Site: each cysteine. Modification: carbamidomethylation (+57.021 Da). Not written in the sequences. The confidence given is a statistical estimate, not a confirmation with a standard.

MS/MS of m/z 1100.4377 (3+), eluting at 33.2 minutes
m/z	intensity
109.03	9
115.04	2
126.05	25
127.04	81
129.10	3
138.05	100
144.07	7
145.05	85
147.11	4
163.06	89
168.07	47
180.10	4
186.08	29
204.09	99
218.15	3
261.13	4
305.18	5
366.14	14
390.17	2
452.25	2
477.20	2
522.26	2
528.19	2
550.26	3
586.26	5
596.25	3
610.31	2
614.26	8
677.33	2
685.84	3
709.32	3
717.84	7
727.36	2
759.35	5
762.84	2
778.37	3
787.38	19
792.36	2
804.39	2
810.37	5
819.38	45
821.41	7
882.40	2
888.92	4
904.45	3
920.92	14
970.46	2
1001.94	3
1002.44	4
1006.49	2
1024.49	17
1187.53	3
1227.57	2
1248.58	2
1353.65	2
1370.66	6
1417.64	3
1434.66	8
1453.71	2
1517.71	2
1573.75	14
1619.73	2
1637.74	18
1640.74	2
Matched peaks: y1 at 147.11, y2 at 218.15, y3 at 305.18, y4 at 452.25, y6 at 610.31, y8 at 821.41, b2 at 261.13, b3 at 390.17, b4 at 477.20, b5 at 614.26, y1-H2O at 129.10, y8-NH3 at 804.39, b5-CH4SO at 550.26, b5-H2O at 596.25, a5 at 586.26, HexNAc fragment oxonium at 138.05, HexNAc fragment oxonium at 144.07, HexNAc-2H2O oxonium at 168.07, HexNAc-H2O oxonium at 186.08, HexNAc oxonium at 204.09, HexHexNAc oxonium at 366.14, Hex2HexNAc oxonium at 528.19, Y0++ at 717.84, Y1++ at 819.38, Y2++ at 920.92, Y3++ at 1001.94, Y0 at 1434.66, Y1 at 1637.74, Y3++ isotope at 1002.44
Match: IM(ox)ESHPN(HexNAc2Hex9)GTFSAK - 90%
Calculated mass: 3298.2951 Da
Precursor error: -1.2 ppm
Share of listed intensity explained: 52%
Bond coverage: 9 of 12
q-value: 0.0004
Source protein: Immunoglobulin heavy constant mu (Ighm, P01872)
Taxon: Mus musculus
Precursor neutral mass: 3298.291 Da
Residues the ladder does not order: I1-M2, P6-N7, G8-T9

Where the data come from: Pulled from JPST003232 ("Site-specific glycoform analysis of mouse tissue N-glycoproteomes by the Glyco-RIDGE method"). The sample comes from Mus musculus. Experimental condition: material: spleen. Enzyme: trypsin. The instrument was LTQ Orbitrap Velos.